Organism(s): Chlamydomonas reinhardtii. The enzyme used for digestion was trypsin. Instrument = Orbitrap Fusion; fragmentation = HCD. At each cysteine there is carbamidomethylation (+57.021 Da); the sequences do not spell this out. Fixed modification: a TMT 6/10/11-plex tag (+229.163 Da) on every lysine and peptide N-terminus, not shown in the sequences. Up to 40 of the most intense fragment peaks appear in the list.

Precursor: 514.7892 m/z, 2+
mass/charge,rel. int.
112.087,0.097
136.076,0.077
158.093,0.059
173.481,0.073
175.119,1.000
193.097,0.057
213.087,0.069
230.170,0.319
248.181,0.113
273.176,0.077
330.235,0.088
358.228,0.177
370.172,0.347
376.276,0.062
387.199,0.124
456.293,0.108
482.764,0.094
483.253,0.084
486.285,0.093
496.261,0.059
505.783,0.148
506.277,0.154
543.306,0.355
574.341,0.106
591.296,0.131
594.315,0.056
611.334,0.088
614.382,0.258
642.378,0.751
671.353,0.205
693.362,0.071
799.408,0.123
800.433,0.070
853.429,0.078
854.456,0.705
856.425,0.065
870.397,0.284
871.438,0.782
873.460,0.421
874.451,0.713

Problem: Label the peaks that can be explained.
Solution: y1 (175.119); b4 (642.378); b6 (854.456); b3 (543.306); y3-NH3 (370.172); tag ion (230.170); a4 (614.382); y6 (671.353); b1 (358.228); precursor-NH3 2+ (506.277); precursor-H2O 2+ (505.783); y3 (387.199); immonium R-NH3 (112.087); b2 (486.285); a1 (330.235); PD internal (213.087); y1-NH3 (158.093)

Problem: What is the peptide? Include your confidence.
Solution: QQGVPDR, 85%